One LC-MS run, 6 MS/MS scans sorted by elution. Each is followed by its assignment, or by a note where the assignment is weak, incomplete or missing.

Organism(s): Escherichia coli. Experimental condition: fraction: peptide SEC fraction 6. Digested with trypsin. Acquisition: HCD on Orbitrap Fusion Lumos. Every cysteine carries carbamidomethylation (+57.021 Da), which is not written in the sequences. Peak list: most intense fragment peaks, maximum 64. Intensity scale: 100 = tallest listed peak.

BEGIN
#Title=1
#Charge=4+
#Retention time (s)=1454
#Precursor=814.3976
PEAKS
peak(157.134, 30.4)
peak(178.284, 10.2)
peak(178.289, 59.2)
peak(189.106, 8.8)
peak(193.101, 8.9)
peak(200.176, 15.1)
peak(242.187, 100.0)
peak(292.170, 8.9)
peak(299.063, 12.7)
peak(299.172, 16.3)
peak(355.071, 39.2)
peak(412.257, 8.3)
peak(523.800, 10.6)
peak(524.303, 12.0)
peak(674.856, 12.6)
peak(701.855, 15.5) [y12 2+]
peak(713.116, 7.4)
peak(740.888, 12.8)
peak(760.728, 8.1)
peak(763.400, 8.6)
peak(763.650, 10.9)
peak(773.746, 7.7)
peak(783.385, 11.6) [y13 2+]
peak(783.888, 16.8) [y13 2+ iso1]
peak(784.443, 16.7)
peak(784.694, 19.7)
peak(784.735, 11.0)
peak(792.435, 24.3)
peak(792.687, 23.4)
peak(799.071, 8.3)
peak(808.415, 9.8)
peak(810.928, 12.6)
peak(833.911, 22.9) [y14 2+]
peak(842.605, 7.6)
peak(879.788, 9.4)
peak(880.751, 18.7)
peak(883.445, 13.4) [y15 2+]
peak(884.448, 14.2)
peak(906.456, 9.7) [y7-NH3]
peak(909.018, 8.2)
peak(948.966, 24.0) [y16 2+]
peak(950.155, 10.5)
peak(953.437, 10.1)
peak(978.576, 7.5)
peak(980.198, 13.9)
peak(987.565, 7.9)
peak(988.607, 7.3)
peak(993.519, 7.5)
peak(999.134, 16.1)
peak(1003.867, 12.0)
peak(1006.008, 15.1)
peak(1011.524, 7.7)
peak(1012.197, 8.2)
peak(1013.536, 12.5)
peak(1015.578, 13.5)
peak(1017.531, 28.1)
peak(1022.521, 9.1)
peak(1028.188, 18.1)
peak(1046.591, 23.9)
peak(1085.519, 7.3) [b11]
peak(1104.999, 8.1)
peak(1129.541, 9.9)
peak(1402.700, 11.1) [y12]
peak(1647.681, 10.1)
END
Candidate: AKAEQAGDNLSCIMVTYPSTHGVYE[Methyl]ETIR
Posterior probability: 20%
Next best: AKAEQAGDNLSCIMVTYPSTHGVYEE[Methyl]TIR (confidence 20%)

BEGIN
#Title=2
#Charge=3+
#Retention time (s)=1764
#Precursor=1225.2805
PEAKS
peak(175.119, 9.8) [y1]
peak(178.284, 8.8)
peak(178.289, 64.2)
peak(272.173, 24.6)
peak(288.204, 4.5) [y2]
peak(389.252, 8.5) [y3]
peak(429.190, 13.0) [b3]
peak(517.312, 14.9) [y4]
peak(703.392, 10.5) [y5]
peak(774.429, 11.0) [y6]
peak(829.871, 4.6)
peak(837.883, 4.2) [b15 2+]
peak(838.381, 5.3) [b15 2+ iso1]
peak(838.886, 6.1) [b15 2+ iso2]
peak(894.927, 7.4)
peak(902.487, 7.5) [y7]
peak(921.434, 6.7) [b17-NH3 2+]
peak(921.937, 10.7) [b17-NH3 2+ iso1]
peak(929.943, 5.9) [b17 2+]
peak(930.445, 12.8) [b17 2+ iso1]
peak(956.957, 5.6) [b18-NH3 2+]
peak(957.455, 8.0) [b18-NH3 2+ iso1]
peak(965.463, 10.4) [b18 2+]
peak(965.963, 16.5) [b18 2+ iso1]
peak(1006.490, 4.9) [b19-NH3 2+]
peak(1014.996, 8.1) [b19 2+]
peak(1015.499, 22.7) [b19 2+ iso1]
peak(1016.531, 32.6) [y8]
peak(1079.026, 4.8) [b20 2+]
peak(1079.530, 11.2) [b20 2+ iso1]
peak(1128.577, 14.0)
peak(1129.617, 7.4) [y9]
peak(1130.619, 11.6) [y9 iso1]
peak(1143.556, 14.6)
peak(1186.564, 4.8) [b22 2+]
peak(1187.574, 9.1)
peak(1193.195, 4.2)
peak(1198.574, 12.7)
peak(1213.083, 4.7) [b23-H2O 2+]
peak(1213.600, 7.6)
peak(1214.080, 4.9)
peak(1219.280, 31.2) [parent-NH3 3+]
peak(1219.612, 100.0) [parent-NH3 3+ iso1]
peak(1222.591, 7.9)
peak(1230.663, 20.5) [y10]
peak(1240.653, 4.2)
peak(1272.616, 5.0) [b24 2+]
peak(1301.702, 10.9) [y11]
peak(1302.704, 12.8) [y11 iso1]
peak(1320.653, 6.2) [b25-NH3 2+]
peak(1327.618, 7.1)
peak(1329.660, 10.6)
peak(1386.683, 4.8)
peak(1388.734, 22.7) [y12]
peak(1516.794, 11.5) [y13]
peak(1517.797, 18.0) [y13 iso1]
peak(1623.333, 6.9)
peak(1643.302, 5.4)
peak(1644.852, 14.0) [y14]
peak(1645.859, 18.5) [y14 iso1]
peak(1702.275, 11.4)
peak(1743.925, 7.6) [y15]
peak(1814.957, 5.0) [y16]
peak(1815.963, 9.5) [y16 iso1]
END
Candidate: QYHPDKFASGSQAEQLAAVQQSATINQAWQTLR isolated at M+1
Posterior probability: 85%
Next best: none close
Theoretical neutral mass: 3671.8081 Da | From protein: Co-chaperone protein HscB (hscB, P0A6M1) | Organism: Escherichia coli

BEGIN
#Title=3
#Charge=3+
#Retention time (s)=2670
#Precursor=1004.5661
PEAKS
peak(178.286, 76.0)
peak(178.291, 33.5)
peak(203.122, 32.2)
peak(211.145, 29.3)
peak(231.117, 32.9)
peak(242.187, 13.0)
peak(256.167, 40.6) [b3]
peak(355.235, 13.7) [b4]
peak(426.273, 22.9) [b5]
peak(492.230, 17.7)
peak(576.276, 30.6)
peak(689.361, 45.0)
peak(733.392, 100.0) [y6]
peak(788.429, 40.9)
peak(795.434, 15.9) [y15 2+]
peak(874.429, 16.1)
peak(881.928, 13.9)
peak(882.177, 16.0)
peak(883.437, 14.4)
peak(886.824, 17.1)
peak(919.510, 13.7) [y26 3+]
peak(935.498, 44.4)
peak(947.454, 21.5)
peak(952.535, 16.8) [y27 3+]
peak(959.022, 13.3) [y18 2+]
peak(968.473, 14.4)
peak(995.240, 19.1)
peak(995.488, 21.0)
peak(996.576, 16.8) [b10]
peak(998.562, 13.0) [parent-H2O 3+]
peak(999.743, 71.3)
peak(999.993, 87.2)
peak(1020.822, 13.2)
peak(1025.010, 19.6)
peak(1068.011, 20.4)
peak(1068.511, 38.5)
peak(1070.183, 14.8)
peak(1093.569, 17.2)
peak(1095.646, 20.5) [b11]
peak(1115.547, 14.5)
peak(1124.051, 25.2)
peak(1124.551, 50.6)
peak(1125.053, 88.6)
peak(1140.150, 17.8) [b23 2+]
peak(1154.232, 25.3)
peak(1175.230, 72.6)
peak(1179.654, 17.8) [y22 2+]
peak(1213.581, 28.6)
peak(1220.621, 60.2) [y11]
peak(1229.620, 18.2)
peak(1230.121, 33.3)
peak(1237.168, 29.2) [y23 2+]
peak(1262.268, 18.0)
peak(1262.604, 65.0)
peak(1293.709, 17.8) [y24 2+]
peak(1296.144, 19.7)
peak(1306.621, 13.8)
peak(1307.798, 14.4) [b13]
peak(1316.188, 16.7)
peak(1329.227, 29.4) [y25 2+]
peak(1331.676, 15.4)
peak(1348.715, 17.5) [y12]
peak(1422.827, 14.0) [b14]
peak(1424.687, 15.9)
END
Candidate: GVVVAIDKDVVLVDAGLKSESAIPAE[Methyl]QFK
Posterior probability: 35%
Next best: none close

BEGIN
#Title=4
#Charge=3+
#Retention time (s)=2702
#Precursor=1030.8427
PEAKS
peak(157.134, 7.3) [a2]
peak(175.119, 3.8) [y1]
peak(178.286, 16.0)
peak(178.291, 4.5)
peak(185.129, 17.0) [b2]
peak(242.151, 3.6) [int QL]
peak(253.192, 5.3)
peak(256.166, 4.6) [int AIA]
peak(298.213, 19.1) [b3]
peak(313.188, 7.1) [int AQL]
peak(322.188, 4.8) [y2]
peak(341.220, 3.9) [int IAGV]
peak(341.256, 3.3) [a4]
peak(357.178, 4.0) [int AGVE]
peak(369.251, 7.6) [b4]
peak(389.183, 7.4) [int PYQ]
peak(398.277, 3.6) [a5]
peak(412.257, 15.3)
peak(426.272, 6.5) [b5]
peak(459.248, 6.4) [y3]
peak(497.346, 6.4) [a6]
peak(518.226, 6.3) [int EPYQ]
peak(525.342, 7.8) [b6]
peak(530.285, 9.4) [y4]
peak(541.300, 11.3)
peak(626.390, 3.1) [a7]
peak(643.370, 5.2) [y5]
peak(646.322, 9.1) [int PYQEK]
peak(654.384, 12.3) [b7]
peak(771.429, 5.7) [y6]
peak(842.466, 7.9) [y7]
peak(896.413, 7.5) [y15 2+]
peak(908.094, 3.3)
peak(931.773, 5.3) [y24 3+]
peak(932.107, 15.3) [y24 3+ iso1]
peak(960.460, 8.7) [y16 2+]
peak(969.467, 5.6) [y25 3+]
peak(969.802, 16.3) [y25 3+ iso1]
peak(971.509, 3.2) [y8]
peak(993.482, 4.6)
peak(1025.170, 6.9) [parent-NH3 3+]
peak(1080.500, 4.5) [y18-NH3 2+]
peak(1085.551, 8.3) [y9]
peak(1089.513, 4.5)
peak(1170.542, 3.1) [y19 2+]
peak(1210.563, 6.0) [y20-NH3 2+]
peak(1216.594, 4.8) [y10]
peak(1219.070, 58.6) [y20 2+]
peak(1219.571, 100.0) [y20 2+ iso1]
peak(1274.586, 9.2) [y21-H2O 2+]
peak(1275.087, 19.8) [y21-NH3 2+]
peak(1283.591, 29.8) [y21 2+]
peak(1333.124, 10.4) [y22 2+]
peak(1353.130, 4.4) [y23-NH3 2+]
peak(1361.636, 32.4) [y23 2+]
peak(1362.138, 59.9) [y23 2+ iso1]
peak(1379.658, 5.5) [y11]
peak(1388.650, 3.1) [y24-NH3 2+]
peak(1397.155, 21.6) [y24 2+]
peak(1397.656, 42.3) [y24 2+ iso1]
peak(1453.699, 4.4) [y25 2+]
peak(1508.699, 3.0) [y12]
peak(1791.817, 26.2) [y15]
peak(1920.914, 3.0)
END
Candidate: LAIAGVEPYQEKPGEEYMNEAQLAHFR
Posterior probability: 99%
Next best: none close
Theoretical neutral mass: 3089.4917 Da | From protein: RNA polymerase-binding transcription factor DksA (dksA, P0ABS3) | Organism: Escherichia coli

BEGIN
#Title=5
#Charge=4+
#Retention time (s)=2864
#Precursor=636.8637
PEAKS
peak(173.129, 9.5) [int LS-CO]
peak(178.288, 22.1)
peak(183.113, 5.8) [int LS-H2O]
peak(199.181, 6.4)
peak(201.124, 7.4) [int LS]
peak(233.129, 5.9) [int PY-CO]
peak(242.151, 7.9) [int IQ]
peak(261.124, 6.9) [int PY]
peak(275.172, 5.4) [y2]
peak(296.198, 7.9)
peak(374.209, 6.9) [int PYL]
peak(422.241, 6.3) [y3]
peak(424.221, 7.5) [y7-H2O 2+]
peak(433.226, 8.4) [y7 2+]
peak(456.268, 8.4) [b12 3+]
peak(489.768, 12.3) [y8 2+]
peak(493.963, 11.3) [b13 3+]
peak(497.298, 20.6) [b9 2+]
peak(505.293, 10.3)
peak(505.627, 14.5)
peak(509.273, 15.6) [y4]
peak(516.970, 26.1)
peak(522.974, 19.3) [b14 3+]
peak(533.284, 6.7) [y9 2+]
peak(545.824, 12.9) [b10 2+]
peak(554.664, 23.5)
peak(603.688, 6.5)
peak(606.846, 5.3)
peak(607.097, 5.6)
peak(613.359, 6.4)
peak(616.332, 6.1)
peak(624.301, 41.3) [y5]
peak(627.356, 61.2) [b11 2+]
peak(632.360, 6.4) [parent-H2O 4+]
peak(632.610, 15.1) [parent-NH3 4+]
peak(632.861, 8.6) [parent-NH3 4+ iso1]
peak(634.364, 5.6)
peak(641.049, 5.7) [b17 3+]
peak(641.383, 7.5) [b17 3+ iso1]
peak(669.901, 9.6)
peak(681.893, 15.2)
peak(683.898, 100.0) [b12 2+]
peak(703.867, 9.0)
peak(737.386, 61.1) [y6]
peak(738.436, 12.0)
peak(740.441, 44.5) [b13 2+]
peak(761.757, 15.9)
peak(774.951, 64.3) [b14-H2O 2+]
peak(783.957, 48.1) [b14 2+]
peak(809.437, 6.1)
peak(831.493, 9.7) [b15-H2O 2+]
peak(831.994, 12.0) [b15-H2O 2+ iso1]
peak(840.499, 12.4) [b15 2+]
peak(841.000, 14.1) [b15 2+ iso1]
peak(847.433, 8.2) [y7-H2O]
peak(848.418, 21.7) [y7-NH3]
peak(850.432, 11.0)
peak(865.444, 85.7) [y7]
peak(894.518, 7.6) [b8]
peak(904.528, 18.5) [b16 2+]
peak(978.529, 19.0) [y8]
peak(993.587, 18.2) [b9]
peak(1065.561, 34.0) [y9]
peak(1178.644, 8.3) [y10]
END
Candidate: GKRPQVLDVPYLLSIQLDSFQK
Posterior probability: 99%
Next best: none close
Theoretical neutral mass: 2543.4112 Da | From protein: DNA-directed RNA polymerase subunit beta (rpoB, P0A8V4) | Organism: Escherichia coli

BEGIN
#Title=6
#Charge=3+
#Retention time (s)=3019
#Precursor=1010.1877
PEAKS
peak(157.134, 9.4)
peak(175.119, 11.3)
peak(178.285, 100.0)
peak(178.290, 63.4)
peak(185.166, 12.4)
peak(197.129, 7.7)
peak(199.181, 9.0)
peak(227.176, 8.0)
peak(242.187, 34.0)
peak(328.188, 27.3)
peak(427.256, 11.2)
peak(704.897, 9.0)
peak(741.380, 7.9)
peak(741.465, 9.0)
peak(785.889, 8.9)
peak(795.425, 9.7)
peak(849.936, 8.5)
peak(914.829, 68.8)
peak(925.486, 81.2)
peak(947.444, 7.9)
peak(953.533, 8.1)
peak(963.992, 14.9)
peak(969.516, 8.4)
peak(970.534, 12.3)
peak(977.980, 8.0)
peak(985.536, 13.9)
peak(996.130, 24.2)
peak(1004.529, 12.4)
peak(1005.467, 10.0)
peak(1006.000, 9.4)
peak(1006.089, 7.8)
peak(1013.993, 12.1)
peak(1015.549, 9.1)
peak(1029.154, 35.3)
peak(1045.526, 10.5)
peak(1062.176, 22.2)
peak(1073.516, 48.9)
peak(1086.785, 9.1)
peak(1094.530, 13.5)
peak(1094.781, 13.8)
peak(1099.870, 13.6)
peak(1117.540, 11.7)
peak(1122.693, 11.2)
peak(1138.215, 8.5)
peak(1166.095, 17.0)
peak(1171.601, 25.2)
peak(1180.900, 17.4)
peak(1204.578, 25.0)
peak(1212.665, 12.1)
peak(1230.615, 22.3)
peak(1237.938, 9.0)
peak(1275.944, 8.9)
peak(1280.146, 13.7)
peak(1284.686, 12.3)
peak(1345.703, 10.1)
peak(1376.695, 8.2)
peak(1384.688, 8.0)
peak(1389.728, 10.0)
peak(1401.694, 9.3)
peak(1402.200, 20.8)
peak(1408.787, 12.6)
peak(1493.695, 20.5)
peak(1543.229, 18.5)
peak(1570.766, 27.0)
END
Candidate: none found